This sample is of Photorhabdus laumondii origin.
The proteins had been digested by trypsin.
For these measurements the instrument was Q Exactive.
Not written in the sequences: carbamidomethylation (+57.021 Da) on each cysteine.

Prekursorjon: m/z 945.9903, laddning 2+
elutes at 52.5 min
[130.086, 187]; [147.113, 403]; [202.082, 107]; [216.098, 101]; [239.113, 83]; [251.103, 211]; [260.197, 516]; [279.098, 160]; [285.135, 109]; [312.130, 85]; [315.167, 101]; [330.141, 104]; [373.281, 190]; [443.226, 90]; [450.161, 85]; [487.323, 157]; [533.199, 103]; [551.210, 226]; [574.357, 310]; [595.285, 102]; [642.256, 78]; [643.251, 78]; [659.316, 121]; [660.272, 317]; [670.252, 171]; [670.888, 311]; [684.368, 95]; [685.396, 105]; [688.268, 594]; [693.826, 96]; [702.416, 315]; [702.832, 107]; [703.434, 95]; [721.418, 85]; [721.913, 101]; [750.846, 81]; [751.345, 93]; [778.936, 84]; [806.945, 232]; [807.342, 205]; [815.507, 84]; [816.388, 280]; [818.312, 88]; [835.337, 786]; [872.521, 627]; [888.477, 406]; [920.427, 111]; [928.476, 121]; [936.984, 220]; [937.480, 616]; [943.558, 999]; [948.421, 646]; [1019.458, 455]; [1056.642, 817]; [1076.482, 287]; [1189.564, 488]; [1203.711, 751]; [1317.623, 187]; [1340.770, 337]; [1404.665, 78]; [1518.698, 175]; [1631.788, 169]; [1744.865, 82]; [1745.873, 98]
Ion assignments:
| m/z | ion |
|---|---|
| 147.113 | y1 +K |
| 260.197 | y2 +L |
| 373.281 | y3 +L |
| 487.323 | y4 +N |
| 574.357 | y5 +S |
| 702.416 | y6 +Q |
| 872.521 | y8 +GI |
| 943.558 | y9 +A |
| 1056.642 | y10 +I |
| 1203.711 | y11 +F |
| 1340.770 | y12 +H |
| 670.888 | y12^2 |
| 721.418 | y13^2 +T |
| 806.945 | y15^2 +GN |
| 888.477 | y16^2 +Y |
| 279.098 | b2 +DY |
| 450.161 | b4 +GN |
| 551.210 | b5 +T |
| 688.268 | b6 +H |
| 835.337 | b7 +F |
| 948.421 | b8 +I |
| 1019.458 | b9 +A |
| 1076.482 | b10 +G |
| 1189.564 | b11 +I |
| 595.285 | b11^2 |
| 1317.623 | b12 +Q |
| 659.316 | b12^2 |
| 1404.665 | b13 +S |
| 702.832 | b13^2 |
| 1518.698 | b14 +N |
| 1631.788 | b15 +L |
| 816.388 | b15^2 |
| 1744.865 | b16 +L |
| 130.086 | y1-NH3 |
| 533.199 | b5-H2O |
| 670.252 | b6-H2O |
| 818.312 | b7-NH3 |
| 693.826 | b13-H2O^2 |
| 750.846 | b14-H2O^2 |
| 751.345 | b14-NH3^2 |
| 251.103 | a2 |
| 660.272 | a6 |
| 807.342 | a7 |
| 920.427 | a8 |
| 936.984 | parent-H2O^2 |
| 937.480 | parent-NH3^2 |
| 202.082 | internal-SN |
| 216.098 | internal-NT |
| 239.113 | internal-TH |
| 285.135 | internal-HF |
| 312.130 | internal-QSN-H2O |
| 315.167 | internal-SNL |
| 330.141 | internal-QSN |
| 443.226 | internal-IQSN |
| 721.913 | y13^2 iso1 |
| 1745.873 | b16 iso1 |
Match: DYGNTHFIAGIQSNLLK - 0.99
Modified residues: none
Elemental formula: C85H131N23O26
Calculated monoisotopic mass: 1889.9636 Da
Intensity explained: 95%
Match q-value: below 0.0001
Protein match: NADH-quinone oxidoreductase subunit F (nuoF, A0A6L9JQD7)
Position in protein: 435-451
Species: Photorhabdus laumondii
Measured neutral mass: 1889.966 Da